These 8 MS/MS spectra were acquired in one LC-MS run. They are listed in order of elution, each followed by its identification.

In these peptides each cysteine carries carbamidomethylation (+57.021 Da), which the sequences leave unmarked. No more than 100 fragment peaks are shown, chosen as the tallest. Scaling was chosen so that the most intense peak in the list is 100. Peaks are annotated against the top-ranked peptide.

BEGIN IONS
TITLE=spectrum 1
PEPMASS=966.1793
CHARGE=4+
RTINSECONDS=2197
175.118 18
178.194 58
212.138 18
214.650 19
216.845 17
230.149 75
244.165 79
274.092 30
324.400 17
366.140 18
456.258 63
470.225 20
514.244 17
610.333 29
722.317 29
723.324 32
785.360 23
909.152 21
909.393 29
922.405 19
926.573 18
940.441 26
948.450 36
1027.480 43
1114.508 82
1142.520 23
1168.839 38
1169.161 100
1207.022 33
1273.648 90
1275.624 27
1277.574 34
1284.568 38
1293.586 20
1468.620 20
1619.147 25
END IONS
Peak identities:
y2 +PK 244.165
y5 +HQT 610.333
y8 +SQD 940.441
y9 +S 1027.480
y9++ 514.244
y10 +S 1114.508
y11 +Y 1277.574
y29++ 1619.147
y32+++ +PGI 1168.839
b2 +TK 230.149
b21++ 1142.520
b22++ +E 1207.022
b2-H2O 212.138
b24-NH3++ 1284.568
int PGISD 470.225
First choice: TKKPGISDVTDYSDRGDSDMDEATYSSSQDHQTPK
Estimated probability: 0.90

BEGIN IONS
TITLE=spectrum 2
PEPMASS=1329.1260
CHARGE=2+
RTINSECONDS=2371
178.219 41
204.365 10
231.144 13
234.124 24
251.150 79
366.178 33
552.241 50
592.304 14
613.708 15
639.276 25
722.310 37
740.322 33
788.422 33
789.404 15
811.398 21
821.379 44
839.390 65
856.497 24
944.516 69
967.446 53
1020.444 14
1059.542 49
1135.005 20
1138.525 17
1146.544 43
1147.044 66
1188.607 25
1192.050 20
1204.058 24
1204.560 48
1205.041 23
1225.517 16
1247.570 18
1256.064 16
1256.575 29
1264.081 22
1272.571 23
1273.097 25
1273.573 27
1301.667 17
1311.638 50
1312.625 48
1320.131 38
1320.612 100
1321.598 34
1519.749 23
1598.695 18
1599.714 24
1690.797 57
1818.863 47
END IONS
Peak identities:
y7 788.422
y8 +R 944.516
y9 +D 1059.542
y11 +LE 1301.667
y13 +SM 1519.749
y15 +GN 1690.797
y16 +Q 1818.863
y21++ 1146.544
y22++ +D 1204.058
y23++ +H 1272.571
b2 +LH 251.150
b3 +D 366.178
b5 +GE 552.241
b6 +S 639.276
b7 +T 740.322
b8 +V 839.390
b9 +Q 967.446
b11 +GN 1138.525
b15 1598.695
b21++ 1135.005
b23++ +LE 1256.064
y23-NH3++ 1264.081
b7-H2O 722.310
b8-H2O 821.379
b23-NH3++ 1247.570
a8 811.398
precursor-H2O++ 1320.131
precursor-NH3++ 1320.612
y21++ isotope 1147.044
y22++ isotope 1204.560
b23++ isotope 1256.575
First choice: LHDGESTVQGNSMLEDRPTSNLEK
Estimated probability: 0.99

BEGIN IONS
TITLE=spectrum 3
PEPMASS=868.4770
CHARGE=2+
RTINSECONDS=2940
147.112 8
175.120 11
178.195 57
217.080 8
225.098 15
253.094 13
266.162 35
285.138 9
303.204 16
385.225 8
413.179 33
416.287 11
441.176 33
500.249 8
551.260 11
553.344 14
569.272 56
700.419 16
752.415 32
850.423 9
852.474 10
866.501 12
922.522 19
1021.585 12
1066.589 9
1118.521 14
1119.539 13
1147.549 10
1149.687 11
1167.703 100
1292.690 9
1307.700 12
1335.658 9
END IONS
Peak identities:
y1 +K 147.112
y3 +GV 303.204
y4 +I 416.287
y5 +H 553.344
y6 +F 700.419
y11 1167.703
b4 441.176
b5 +K 569.272
y11-H2O 1149.687
b5-H2O 551.260
a4 413.179
int DH-CO 225.098
int DH 253.094
int HK 266.162
int FH 285.138
First choice: TSDHKPVSALFHIGVK
Estimated probability: 0.90

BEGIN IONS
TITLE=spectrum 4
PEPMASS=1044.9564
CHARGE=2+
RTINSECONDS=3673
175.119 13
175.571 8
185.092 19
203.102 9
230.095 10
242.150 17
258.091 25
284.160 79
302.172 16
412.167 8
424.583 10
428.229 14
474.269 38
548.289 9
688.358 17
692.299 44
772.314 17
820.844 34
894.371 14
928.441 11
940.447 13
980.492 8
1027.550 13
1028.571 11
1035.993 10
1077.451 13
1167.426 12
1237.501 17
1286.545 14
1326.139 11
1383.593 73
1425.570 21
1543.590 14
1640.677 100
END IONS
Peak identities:
y1 +R 175.119
y4 +LGE 474.269
y6 +VD 688.358
y8 +HD 940.447
y12 1383.593
y12++ 692.299
y13++ +C 772.314
y14 +P 1640.677
y14++ 820.844
y15++ +F 894.371
b2 +TT 203.102
b3 +V 302.172
b11 1286.545
b2-H2O 185.092
b3-H2O 284.160
int PC-CO 230.095
int PC 258.091
int PCPG 412.167
First choice: TTVFPCPGCEHDVDLGER
Estimated probability: 0.99

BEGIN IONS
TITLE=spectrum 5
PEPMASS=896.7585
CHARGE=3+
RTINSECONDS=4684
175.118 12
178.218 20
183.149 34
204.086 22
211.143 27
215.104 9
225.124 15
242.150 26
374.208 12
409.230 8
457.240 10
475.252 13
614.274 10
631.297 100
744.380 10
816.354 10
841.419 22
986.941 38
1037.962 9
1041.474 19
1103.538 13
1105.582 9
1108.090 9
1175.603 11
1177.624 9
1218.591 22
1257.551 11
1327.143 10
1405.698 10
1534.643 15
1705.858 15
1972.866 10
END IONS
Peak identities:
y1 +R 175.118
y5 631.297
y6 +I 744.380
y8 +CH 1041.474
y10 +TD 1257.551
y12 +NY 1534.643
y17 1972.866
y17++ 986.941
b2 +LQ 242.150
y5-NH3 614.274
b2-NH3 225.124
int PI-CO 183.149
int PI 211.143
int PIY 374.208
int PIYT 475.252
First choice: LQPIYTPNGGINYTDCHIPNNMR
Estimated probability: 0.90

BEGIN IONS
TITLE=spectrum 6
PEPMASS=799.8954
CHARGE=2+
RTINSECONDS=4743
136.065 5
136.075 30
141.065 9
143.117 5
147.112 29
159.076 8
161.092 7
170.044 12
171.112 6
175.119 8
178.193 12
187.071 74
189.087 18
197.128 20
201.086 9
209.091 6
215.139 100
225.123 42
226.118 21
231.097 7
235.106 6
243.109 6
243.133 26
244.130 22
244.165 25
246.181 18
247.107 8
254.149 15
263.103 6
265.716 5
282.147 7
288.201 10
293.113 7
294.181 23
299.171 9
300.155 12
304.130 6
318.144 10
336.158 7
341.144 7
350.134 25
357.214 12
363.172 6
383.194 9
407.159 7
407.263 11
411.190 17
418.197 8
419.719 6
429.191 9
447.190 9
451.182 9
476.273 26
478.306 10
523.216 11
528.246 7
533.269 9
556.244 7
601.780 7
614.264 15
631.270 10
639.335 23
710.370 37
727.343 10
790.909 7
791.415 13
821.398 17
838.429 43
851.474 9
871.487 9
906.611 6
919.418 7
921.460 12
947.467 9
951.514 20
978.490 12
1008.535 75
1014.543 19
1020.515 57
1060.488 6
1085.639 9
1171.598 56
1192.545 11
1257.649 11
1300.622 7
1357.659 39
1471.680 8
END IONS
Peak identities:
y1 +K 147.112
y2 +F 294.181
y3 +L 407.263
y4 +A 478.306
y9 1020.515
b2 +TS 189.087
b3 +F 336.158
b4 +D 451.182
b8 919.418
b11 +MAA 1192.545
y7-NH3 791.415
b3-H2O 318.144
a2 161.092
First choice: TSFDKPDQMAALFK
Estimated probability: 0.90
Apparently also in the isolation window: ELGEYGLQAYTEVK [z=2] - b2 243.133, y2 246.181, b3 300.155, y4 476.273, y5 639.335, y6 710.370, y7 838.429, y8 951.514, y9 1008.535, y10 1171.598, y12 1357.659

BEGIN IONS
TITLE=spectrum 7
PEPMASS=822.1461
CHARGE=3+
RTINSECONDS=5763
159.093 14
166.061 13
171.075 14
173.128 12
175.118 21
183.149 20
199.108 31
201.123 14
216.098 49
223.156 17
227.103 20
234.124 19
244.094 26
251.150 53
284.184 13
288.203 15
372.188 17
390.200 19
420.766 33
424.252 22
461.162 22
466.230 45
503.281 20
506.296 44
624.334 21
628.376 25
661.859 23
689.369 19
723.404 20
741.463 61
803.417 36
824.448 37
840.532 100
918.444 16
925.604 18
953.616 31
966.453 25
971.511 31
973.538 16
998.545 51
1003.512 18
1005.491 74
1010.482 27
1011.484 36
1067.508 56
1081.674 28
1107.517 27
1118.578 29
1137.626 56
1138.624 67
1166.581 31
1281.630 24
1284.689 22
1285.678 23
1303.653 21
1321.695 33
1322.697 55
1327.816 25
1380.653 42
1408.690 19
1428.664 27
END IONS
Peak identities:
y10 1137.626
y11 +F 1284.689
b6 628.376
b7 +I 741.463
b8 +V 840.532
b8++ 420.766
b9 +I 953.616
b10 +Q 1081.674
b12 +VF 1327.816
y10 isotope 1138.624
First choice: RLLTSGIVIQVFPLHDSEALKK
Estimated probability: 0.90

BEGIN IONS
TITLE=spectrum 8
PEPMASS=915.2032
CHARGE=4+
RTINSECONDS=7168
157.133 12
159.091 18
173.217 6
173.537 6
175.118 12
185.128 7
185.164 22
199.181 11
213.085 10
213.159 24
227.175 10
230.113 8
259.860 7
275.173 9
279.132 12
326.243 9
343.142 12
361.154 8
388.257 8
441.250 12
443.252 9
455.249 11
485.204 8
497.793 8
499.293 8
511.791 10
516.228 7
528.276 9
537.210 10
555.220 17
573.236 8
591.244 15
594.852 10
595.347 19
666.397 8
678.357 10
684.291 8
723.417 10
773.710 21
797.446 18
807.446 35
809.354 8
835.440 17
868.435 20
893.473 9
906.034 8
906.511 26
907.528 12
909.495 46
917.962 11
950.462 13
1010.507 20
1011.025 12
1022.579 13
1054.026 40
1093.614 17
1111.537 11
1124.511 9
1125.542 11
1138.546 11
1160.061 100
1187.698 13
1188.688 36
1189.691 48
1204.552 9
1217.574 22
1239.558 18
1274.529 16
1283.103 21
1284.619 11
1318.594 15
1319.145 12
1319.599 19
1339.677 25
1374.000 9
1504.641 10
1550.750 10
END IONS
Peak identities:
y1 +R 175.118
y5 678.357
y15++ 868.435
y16++ +V 917.962
y18++ +GQ 1010.507
y19++ +S 1054.026
y20++ +D 1111.537
y21++ +P 1160.061
y21+++ 773.710
y22++ +D 1217.574
y23++ +M 1283.103
y24++ +A 1318.594
b2 +IL 227.175
b5 +RDP 595.347
b6 +A 666.397
b7 +G 723.417
b8 +W 909.495
b8++ 455.249
b9 +L 1022.579
b9++ 511.791
b10 +A 1093.614
b12 +MD 1339.677
a2 199.181
int LA-CO 157.133
int LA 185.128
int DP 213.085
W immonium 159.091
First choice: ILRDPAGWLAMDPDSGQVTAVGTLDREDEQFVR
Estimated probability: 0.99

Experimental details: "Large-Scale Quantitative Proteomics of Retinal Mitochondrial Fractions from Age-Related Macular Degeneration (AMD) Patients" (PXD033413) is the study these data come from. This one is from Homo sapiens. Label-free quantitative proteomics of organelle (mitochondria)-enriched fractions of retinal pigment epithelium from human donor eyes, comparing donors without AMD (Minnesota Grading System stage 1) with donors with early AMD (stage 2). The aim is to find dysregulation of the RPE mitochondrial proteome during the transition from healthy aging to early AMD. Sample conditions: material: retinal pigment epithelium, organelle-enriched fraction; clinical group: no AMD (Minnesota Grading System stage 1). The digest was prepared with trypsin. Mass spectrometer used: Orbitrap Fusion Lumos.